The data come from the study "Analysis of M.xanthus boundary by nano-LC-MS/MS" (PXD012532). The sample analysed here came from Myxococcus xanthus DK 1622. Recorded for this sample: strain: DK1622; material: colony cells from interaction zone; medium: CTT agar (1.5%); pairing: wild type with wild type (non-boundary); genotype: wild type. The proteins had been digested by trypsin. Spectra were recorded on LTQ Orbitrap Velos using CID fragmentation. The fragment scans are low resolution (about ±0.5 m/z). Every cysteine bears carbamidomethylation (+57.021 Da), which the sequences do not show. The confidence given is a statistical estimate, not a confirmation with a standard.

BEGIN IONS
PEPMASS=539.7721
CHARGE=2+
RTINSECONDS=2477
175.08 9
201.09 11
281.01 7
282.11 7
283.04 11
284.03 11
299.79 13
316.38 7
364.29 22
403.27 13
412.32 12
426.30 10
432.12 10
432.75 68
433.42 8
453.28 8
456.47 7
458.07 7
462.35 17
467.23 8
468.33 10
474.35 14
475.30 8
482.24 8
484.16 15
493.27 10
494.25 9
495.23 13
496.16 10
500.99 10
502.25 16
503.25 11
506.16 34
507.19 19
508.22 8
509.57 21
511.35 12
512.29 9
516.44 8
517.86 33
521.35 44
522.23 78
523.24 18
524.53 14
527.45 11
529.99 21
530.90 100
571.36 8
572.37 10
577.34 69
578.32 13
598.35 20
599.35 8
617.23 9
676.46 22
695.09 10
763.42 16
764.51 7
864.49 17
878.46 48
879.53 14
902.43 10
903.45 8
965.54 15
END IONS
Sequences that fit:
#1 LSDSVDSTVR (prob. 0.99)
Precursor mass error: -0.5 ppm
Backbone bonds with an ion: 7 of 9
Protein match: Mce family protein (MXAN_3719, Q1D618)
Neutral mass: 1077.530 Da
Labelled peaks:
y1 175.08
y4 462.35
y5 577.34
y6 676.46
y7 763.42
y8 878.46
y9 965.54
b2 201.09
b3 316.38
b4 403.27
b5 502.25
a5 or y9-H2O++ 474.35
p-H2O++ 530.90
y5 13C 578.32
y7 13C 764.51
y8 13C 879.53